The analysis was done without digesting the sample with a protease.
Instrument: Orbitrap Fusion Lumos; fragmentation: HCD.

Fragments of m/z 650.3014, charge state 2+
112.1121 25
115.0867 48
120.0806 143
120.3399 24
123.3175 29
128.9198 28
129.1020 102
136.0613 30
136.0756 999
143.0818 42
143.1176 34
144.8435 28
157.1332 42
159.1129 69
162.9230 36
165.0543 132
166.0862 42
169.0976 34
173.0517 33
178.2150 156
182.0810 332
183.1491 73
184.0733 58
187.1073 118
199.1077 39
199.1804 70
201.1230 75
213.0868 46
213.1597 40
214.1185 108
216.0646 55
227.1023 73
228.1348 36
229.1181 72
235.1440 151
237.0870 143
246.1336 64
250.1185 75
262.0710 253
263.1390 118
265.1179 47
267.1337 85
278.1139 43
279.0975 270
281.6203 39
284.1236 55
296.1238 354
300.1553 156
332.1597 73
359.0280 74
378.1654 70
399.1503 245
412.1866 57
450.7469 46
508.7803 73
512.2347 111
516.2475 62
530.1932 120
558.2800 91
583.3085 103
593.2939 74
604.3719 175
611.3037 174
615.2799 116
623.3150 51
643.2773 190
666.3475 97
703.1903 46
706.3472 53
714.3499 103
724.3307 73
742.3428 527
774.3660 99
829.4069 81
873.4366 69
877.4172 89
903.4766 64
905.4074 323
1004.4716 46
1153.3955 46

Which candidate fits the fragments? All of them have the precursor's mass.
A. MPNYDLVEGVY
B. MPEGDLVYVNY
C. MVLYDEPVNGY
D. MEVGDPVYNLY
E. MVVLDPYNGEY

The answer is B.

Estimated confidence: confident
Interpreted peaks:
mz,ion
182.08,y1
296.12,y2
530.19,b5
643.28,b6
742.34,b7
905.41,b8
1004.47,b9
278.11,y2-H2O
279.10,y2-NH3
378.17,y3-NH3
724.33,b7-H2O
615.28,a6
714.35,a7
877.42,a8
284.12,int. PEG
399.15,int. PEGD
512.23,int. PEGDL
611.30,int. PEGDLV
136.08,immonium Y